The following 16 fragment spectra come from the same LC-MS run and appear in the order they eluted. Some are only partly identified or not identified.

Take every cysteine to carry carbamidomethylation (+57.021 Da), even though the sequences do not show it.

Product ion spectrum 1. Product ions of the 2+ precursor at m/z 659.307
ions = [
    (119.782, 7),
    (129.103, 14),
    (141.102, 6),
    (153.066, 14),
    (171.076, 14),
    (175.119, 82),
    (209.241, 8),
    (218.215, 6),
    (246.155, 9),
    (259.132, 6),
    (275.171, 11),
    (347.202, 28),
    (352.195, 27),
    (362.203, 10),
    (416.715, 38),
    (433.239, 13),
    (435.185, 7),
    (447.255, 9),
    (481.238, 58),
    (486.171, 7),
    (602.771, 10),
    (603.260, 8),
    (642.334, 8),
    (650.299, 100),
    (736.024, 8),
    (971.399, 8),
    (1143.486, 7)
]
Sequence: (+42.01)-AGADEERAETAR
Confidence: medium
Competing matches: none in contention
Precursor neutral mass: 1316.599 Da
Peak identities: 650.299: prec-H2O^2, 175.119: y1, 481.238: y8^2, 416.715: y7^2, 347.202: y3, 352.195: y6^2, 153.066: b2-H2O, 171.076: b2, 246.155: y2, 971.399: b9, 1143.486: b11

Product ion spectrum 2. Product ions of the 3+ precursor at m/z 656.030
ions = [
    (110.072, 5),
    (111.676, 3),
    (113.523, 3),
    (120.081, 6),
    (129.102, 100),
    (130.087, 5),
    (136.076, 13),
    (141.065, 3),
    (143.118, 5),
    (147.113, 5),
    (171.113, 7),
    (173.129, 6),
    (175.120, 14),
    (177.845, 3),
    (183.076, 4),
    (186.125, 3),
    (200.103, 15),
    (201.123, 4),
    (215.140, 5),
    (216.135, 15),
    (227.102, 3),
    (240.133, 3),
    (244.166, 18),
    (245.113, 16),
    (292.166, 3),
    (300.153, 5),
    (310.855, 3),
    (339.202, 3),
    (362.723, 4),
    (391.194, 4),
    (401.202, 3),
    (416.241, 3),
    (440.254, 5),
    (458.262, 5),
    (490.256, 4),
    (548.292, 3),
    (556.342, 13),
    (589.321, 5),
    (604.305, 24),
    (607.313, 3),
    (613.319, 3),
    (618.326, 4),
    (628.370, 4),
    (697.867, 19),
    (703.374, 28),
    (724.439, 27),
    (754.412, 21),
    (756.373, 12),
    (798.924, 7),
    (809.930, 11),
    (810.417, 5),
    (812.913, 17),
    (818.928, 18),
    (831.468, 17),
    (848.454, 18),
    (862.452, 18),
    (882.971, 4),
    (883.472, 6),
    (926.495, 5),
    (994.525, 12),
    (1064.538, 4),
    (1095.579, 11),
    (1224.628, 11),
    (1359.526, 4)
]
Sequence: LSKELGIETYKVNVSER isolated at M+1
Confidence: high
Competing matches: none in contention
Cleavages seen: 15 of 16; Precursor neutral mass: 1965.068 Da (M+1 peak)
Peak identities: 703.374: y6, 604.305: y5, 754.412: y13^2, 697.867: y12^2, 818.928: y14^2, 831.468: y7, 175.120: y1, 136.076: imm Y, 994.525: y8, 1095.579: y9, 809.930: y14-H2O^2, 1224.628: y10, 173.129: a2, 883.472: y15^2 13C, 458.262: b4, 926.495: y16^2, 440.254: b4-H2O, 810.417: y14-NH3^2, 300.153: ELG internal, 391.194: y3, 490.256: y4, 201.123: b2, 628.370: b6, 882.971: y15^2, 416.241: y7^2, 548.292: y9^2, 401.202: GIET internal

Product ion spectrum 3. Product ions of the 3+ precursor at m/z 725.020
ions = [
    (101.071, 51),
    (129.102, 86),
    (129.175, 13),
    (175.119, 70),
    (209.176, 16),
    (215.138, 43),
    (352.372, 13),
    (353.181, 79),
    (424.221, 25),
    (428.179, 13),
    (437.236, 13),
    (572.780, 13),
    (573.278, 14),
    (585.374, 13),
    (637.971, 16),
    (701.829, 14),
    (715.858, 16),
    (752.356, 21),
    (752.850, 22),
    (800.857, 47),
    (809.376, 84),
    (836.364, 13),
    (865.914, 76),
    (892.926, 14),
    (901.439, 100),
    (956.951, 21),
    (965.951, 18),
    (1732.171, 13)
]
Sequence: ELQALNTEEAAEQRAEVDR isolated at M+1
Confidence: fairly high
Competing matches: none in contention
Cleavages seen: 8 of 18; Precursor neutral mass: 2172.038 Da (M+1 peak)
Peak identities: 901.439: y16^2, 809.376: y14^2, 353.181: b3-H2O, 865.914: y15^2, 175.119: y1, 101.071: imm Q, 800.857: y14-NH3^2, 215.138: a2, 424.221: b4-H2O, 752.356: y13^2, 956.951: y17-NH3^2, 701.829: y12^2, 573.278: y10^2 13C, 892.926: y16-NH3^2, 572.780: y10^2, 437.236: y7^2

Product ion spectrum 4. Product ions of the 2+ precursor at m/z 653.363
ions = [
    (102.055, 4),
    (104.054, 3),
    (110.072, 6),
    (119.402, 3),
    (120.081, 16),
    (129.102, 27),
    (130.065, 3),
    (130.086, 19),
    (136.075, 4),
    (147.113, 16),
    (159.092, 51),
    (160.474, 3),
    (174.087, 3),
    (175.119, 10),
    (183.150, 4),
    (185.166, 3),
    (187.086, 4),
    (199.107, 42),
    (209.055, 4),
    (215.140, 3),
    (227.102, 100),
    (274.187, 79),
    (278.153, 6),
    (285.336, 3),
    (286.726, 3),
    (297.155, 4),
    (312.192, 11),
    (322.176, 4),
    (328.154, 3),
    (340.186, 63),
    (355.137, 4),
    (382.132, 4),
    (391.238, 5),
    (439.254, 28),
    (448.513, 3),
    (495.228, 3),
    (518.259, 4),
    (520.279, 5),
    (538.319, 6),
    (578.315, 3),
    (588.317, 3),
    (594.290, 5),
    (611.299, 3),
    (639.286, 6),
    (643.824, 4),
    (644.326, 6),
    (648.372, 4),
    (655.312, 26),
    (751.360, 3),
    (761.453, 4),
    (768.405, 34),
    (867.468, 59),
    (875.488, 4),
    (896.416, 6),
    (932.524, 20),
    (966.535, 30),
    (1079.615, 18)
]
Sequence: (+26.02)-EALVVLHEDVR
Confidence: fairly high
Competing matches: none in contention
Cleavages seen: 8 of 10; Precursor neutral mass: 1304.711 Da
Peak identities: 227.102: b2, 274.187: y2, 340.186: b3, 867.468: y7, 199.107: a2, 768.405: y6, 966.535: y8, 439.254: b4, 655.312: y5, 1079.615: y9, 312.192: a3, 175.119: y1, 538.319: b5, 110.072: imm H, 518.259: y4, 382.132: HED internal, 322.176: b3-H2O, 102.055: imm E, 751.360: y6-NH3

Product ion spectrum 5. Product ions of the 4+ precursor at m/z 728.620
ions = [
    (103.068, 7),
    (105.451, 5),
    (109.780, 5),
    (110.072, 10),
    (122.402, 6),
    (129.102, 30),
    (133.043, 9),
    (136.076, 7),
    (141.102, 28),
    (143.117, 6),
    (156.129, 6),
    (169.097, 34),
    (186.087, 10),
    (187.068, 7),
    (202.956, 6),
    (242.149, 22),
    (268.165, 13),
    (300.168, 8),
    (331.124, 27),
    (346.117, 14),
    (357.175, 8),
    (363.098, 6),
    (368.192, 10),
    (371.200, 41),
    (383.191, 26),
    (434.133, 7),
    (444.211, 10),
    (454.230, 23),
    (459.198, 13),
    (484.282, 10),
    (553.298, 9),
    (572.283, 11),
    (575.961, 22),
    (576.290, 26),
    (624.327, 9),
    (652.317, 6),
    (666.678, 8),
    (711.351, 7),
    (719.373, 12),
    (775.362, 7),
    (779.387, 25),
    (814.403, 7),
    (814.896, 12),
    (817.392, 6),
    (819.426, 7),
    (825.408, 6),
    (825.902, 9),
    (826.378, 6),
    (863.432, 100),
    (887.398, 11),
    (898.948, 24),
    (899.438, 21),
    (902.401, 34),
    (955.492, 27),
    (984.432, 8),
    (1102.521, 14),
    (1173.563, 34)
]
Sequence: ANCIITNDVLAPAVDAVASKCENLHSK isolated at M+1
Confidence: high
Competing matches: none in contention
Cleavages seen: 15 of 26; Precursor neutral mass: 2910.451 Da (M+1 peak)
Peak identities: 863.432: y16^2, 371.200: y3, 902.401: b8, 1173.563: y10, 169.097: AP internal, 129.102: y1-H2O, 141.102: AP-CO internal, 955.492: y18^2, 331.124: TND internal, 383.191: PAVD internal, 576.290: y16^3 13C, 779.387: y14^2, 898.948: y17^2, 454.230: PAVDA internal, 242.149: AVA internal, 575.961: y16^3, 1102.521: y9, 346.117: b3, 459.198: b4, 268.165: PAV internal, 814.896: y15^2, 572.283: b5, 887.398: y7, 110.072: imm H, 186.087: b2, 484.282: y4, 444.211: y7^2, 553.298: PAVDAV internal, 133.043: imm C(cam), 984.432: b9-NH3, 357.175: ENL internal

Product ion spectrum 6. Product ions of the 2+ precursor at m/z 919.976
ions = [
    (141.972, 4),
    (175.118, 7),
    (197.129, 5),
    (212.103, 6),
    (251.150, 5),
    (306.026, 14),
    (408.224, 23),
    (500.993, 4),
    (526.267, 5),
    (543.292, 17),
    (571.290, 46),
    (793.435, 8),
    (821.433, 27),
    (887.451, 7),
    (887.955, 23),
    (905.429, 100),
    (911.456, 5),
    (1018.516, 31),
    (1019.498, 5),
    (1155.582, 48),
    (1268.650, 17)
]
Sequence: (+26.02)-LGPNYLHIPVNCPYR
Confidence: fairly high
Competing matches: none in contention
Cleavages seen: 7 of 14; Precursor neutral mass: 1837.937 Da
Peak identities: 905.429: y7, 1155.582: y9, 571.290: b5, 1018.516: y8, 821.433: b7, 408.224: b4, 1268.650: y10, 543.292: a5, 793.435: a7, 175.118: y1, 212.103: PN internal, 911.456: prec-NH3^2, 197.129: b2, 251.150: LH internal

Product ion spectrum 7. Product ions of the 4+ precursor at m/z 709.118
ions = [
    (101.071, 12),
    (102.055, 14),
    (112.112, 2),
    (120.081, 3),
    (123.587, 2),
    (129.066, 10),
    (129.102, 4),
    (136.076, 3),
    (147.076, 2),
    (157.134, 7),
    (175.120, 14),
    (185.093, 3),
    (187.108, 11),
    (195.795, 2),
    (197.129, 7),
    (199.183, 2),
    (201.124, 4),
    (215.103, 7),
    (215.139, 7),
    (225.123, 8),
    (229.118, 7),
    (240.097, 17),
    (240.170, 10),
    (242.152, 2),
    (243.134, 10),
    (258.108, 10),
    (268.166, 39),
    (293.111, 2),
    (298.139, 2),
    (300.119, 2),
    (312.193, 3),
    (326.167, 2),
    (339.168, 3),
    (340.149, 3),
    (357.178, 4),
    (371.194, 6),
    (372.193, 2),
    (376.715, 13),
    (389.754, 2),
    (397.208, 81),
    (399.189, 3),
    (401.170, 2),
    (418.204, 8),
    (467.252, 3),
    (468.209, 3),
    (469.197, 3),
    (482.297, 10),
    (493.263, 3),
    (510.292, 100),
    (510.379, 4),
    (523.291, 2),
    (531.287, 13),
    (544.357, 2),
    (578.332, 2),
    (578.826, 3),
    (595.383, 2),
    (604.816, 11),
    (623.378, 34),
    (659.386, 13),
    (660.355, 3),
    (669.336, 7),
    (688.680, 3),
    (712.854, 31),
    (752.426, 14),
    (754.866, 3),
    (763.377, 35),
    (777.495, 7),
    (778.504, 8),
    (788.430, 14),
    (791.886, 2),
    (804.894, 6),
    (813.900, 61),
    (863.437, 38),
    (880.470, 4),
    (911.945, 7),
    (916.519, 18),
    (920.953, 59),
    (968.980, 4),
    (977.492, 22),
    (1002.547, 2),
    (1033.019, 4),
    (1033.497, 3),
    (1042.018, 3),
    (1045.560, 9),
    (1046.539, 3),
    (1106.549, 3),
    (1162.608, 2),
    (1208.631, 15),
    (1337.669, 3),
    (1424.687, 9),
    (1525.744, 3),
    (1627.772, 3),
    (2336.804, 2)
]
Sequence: (+26.02)-IQEIIEQLDVTTSEYEKEKLNER
Confidence: fairly high
Competing matches: none in contention
Cleavages seen: 20 of 22; Precursor neutral mass: 2832.443 Da
Peak identities: 510.292: b4, 397.208: b3, 813.900: y13^2, 920.953: y15^2, 268.166: b2, 863.437: y14^2, 763.377: y12^2, 623.378: b5, 712.854: y11^2, 977.492: y16^2, 916.519: y7, 240.097: QE-H2O internal, 1208.631: y9, 788.430: y6, 102.055: imm E, 175.120: y1, 752.426: b6, 531.287: y4, 659.386: y5, 101.071: imm Q, 187.108: DV-CO internal, 604.816: y9^2, 258.108: QE internal, 243.134: EI internal, 482.297: a4, 240.170: a2, 1045.560: y8, 1424.687: y11, 225.123: EI-H2O internal, 418.204: y3, 669.336: y10^2, 229.118: LD internal, 911.945: y15-H2O^2, 215.103: DV internal, 215.139: EI-CO internal, 804.894: y13-H2O^2, 371.194: QEI internal, 880.470: b7, 1033.019: y17-NH3^2, 357.178: QLD internal, 968.980: y16-NH3^2, 201.124: VT internal, 754.866: y12-NH3^2, 1525.744: y12, 1337.669: y10, 136.076: imm Y, 493.263: b4-NH3, 401.170: y3-NH3, 242.152: QL internal, 112.112: a1, 595.383: a5, 293.111: EY internal, 523.291: y8^2

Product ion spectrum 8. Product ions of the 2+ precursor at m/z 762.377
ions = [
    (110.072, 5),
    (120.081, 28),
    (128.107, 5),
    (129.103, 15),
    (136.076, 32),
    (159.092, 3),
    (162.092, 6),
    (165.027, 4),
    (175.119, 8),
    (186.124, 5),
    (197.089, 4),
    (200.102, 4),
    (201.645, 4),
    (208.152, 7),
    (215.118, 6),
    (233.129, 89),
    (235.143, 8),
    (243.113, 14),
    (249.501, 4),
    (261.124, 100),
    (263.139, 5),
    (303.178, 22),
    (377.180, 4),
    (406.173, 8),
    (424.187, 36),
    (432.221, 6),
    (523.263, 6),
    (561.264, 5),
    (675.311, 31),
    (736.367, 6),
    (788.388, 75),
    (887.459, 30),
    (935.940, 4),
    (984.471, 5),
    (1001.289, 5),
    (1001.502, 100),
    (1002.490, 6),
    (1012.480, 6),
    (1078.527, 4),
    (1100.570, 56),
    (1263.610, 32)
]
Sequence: (+42.01)-AFYVNVLNEEQR
Confidence: fairly high
Competing matches: none in contention
Cleavages seen: 10 of 11; Precursor neutral mass: 1522.739 Da
Peak identities: 1001.502: y8, 261.124: b2, 233.129: a2, 788.388: y6, 1100.570: y9, 424.187: b3, 136.076: imm Y, 675.311: y5, 887.459: y7, 120.081: imm F, 303.178: y2, 243.113: b2-H2O, 175.119: y1, 406.173: b3-H2O, 235.143: YV-CO internal, 432.221: y3, 736.367: b6, 984.471: y8-NH3, 561.264: y4, 263.139: YV internal, 377.180: YVN internal

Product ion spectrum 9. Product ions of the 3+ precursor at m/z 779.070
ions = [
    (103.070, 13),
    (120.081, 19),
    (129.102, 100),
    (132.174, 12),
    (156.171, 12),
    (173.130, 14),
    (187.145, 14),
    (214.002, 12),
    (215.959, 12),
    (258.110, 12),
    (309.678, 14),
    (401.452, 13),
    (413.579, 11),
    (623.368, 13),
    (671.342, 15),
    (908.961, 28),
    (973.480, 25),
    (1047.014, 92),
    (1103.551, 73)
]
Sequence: KLFEAEEQDLFRDIQSLPR isolated at M+1
Confidence: low
Competing matches: none in contention
Precursor neutral mass: 2334.188 Da (M+1 peak)
Peak identities: 1047.014: y17^2, 1103.551: y18^2, 908.961: y15^2, 973.480: y16^2, 120.081: imm F, 258.110: EQ internal

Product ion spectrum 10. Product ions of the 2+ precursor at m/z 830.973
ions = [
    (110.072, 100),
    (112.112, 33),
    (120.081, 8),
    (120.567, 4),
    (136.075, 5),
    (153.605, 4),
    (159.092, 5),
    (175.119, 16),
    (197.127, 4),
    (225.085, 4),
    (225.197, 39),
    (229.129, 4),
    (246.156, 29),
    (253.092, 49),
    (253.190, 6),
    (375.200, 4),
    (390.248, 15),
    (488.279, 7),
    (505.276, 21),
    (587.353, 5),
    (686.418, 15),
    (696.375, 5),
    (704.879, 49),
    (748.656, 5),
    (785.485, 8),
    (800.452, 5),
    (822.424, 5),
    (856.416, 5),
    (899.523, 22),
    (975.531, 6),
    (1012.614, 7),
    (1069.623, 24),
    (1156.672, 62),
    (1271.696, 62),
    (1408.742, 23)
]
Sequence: (+26.02)-LLHDSGLNVVVLEAR
Confidence: fairly high
Competing matches: none in contention
Cleavages seen: 13 of 14; Precursor neutral mass: 1659.931 Da
Peak identities: 110.072: imm H, 1271.696: y12, 1156.672: y11, 253.092: HD internal, 704.879: y13^2, 225.197: a2, 112.112: a1, 246.156: y2, 1069.623: y10, 1408.742: y13, 899.523: y8, 505.276: b4, 175.119: y1, 390.248: b3, 686.418: y6, 785.485: y7, 488.279: y4, 1012.614: y9, 253.190: b2, 975.531: b9, 696.375: y13-NH3^2, 587.353: y5, 375.200: y3, 229.129: y2-NH3

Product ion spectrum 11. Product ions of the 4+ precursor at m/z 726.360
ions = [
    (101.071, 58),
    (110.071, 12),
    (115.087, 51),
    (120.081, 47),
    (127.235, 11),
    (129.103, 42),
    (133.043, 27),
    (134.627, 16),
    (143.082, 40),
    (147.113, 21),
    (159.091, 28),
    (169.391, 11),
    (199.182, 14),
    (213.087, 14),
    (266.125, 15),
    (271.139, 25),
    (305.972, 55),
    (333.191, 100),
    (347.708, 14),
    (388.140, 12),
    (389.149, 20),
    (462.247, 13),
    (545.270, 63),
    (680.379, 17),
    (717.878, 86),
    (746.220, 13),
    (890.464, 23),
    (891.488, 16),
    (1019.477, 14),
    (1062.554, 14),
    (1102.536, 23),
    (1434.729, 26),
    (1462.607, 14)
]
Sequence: AAQIGAHTLSGACLDPGAFKELFPDWK isolated at M+2
Confidence: fairly high
Competing matches: none in contention
Cleavages seen: 8 of 26; Precursor neutral mass: 2901.411 Da (M+2 peak)
Peak identities: 333.191: y2, 717.878: y12^2, 545.270: y4, 101.071: imm Q, 115.087: a2, 120.081: imm F, 129.103: y1-H2O, 143.082: b2, 159.091: imm W, 133.043: imm C(cam), 1434.729: y12, 271.139: b3, 147.113: y1, 389.149: CLD internal, 266.125: GAH internal, 1062.554: y8, 1019.477: y18^2, 213.087: DP internal, 110.071: imm H

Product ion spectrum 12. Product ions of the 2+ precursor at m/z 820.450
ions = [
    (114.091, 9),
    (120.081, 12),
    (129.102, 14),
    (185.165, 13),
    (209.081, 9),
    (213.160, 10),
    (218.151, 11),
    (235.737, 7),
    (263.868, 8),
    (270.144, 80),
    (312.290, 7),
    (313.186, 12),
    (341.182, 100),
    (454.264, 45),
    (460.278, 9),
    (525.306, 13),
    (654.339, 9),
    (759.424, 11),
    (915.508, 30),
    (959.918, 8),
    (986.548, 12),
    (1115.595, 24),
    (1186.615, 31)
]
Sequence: (+42.01)-VAGALAEAGVGLEEIAK
Confidence: fairly high
Competing matches: none in contention
Cleavages seen: 9 of 16; Precursor neutral mass: 1638.885 Da
Peak identities: 341.182: b4, 270.144: b3, 454.264: b5, 1186.615: y12, 915.508: y9, 1115.595: y11, 129.102: y1-H2O, 525.306: b6, 986.548: y10, 313.186: a4, 759.424: y7, 218.151: y2, 654.339: b7, 460.278: y4, 114.091: a1

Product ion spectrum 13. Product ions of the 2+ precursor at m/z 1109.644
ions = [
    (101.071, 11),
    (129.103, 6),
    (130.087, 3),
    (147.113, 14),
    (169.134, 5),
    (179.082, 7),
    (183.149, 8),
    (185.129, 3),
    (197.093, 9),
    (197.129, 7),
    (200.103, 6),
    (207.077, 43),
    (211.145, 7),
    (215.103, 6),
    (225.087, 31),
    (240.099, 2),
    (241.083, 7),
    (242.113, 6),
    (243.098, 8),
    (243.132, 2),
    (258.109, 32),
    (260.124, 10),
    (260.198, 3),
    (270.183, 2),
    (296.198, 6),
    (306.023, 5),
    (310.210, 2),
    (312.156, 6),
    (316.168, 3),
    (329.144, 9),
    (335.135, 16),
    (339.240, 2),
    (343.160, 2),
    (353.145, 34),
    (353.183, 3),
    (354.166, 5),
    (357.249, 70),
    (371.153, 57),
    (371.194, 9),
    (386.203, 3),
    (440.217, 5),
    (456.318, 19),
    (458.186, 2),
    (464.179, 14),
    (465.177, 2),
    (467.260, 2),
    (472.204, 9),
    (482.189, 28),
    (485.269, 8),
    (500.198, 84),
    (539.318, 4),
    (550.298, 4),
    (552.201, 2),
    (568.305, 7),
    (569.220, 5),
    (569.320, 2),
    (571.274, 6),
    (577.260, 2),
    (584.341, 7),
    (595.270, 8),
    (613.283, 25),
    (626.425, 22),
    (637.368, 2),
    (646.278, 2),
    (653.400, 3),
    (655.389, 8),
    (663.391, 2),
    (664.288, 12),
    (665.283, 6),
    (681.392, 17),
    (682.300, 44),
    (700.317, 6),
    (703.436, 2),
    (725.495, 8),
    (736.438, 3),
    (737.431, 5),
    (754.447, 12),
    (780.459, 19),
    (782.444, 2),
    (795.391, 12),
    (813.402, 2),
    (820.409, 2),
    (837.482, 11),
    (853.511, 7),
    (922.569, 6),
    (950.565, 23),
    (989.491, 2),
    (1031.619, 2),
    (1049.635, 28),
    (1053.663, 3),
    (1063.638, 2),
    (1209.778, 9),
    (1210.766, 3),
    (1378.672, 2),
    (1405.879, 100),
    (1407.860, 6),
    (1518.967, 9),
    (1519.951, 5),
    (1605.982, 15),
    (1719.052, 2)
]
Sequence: (+42.01)-EAQELSLPVVGSQLVGLVPLK
Confidence: fairly high
Competing matches: none in contention
Cleavages seen: 14 of 20; Precursor neutral mass: 2217.273 Da
Peak identities: 1405.879: y14, 500.198: b4, 357.249: y3, 371.153: b3, 682.300: b6-H2O, 353.145: b3-H2O, 258.109: QE internal, 225.087: b2-H2O, 482.189: b4-H2O, 613.283: b5, 626.425: y6, 456.318: y4, 1605.982: y16, 147.113: y1, 795.391: b7-H2O, 101.071: imm Q, 371.194: QEL internal, 1209.778: y12, 329.144: AQE internal, 1518.967: y15, 472.204: a4, 595.270: b5-H2O, 725.495: y7, 243.098: b2, 183.149: LP-CO internal, 211.145: LP internal, 197.129: PV internal, 700.317: b6, 200.103: AQ internal, 296.198: PVV internal, 215.103: a2, 129.103: y1-H2O, 169.134: PV-CO internal, 386.203: GSQL internal, 1053.663: y10, 260.198: y2, 130.087: y1-NH3, 353.183: QEL-H2O internal, 240.099: QE-H2O internal, 1719.052: y17, 243.132: EL internal, 310.210: LPV internal, 343.160: a3, 339.240: y3-H2O, 813.402: b7, 270.183: LVG internal, 703.436: y14^2

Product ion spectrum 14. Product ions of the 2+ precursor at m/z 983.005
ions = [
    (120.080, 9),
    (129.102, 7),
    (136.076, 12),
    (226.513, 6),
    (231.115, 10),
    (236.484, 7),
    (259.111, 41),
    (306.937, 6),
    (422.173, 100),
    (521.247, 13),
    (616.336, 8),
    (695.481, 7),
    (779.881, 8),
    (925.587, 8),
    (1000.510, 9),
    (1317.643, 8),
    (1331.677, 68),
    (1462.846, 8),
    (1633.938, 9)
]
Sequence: (+26.02)-TMYVLPFSMGPVGSPLSR
Confidence: very low
Competing matches: none in contention
Precursor neutral mass: 1963.995 Da
Peak identities: 422.173: b3, 1331.677: y13, 259.111: b2, 521.247: b4, 136.076: imm Y, 231.115: a2, 120.080: imm F, 1000.510: y10, 616.336: y6

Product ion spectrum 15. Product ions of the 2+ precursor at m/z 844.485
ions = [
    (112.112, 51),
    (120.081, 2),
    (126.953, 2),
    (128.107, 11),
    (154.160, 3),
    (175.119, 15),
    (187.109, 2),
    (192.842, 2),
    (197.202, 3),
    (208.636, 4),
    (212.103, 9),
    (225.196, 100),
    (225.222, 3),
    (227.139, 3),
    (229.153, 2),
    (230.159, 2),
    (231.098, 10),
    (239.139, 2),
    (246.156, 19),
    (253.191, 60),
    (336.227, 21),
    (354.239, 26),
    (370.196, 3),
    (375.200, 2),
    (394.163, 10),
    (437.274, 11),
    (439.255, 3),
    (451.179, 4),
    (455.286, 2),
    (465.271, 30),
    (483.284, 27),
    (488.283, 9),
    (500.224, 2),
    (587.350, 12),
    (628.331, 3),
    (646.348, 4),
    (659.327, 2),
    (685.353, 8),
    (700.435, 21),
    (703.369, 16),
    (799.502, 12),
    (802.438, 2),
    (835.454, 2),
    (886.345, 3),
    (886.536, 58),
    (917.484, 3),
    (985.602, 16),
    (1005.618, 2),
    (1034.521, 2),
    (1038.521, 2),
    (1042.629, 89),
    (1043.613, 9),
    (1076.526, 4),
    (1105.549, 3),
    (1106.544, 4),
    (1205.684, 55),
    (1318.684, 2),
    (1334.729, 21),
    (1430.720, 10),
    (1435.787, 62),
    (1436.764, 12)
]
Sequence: (+26.02)-LLTEYGVSVLVLEAR
Confidence: medium
Competing matches: none in contention
Precursor neutral mass: 1686.955 Da
Peak identities: 225.196: a2, 1042.629: y10, 1435.787: y13, 253.191: b2, 886.536: y8, 1205.684: y11, 112.112: a1, 465.271: b4-H2O, 483.284: b4, 354.239: b3, 336.227: b3-H2O, 700.435: y6, 1334.729: y12, 246.156: y2, 985.602: y9, 703.369: b6, 175.119: y1, 587.350: y5, 799.502: y7, 231.098: TE internal, 394.163: TEY internal, 488.283: y4, 685.353: b6-H2O, 646.348: b5, 628.331: b5-H2O, 802.438: b7, 187.109: VS internal, 455.286: a4, 375.200: y3

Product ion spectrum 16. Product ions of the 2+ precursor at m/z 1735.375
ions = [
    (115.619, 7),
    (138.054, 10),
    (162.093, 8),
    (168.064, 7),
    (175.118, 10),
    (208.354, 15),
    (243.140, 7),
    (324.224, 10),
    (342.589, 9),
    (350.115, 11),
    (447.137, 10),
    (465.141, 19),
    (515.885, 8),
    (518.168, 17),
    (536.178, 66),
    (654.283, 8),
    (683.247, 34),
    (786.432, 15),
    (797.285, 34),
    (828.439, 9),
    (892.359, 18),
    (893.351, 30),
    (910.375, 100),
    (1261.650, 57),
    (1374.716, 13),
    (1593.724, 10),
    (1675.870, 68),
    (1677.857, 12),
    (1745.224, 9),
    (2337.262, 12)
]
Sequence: (+42.01)-FCDAFNIPLITFVDVPGFLPGTAQEYGGIIR
Confidence: low
Competing matches: none in contention
Precursor neutral mass: 3468.735 Da
Peak identities: 910.375: b7, 1675.870: y16, 536.178: b4, 1261.650: y12, 683.247: b5, 797.285: b6, 893.351: b7-NH3, 465.141: b3, 892.359: b7-H2O, 518.168: b4-H2O, 1374.716: y13, 350.115: b2, 175.118: y1, 447.137: b3-H2O, 324.224: IPL internal, 162.093: a1

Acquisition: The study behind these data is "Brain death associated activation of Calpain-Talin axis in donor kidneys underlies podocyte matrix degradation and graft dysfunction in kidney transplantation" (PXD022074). Sampled organism(s): Homo sapiens. Sample details: run type: fraction series; material: kidney cortex biopsy, pooled; fraction: gel slice 12. Protein cleavage by trypsin. Data acquired on Q Exactive HF.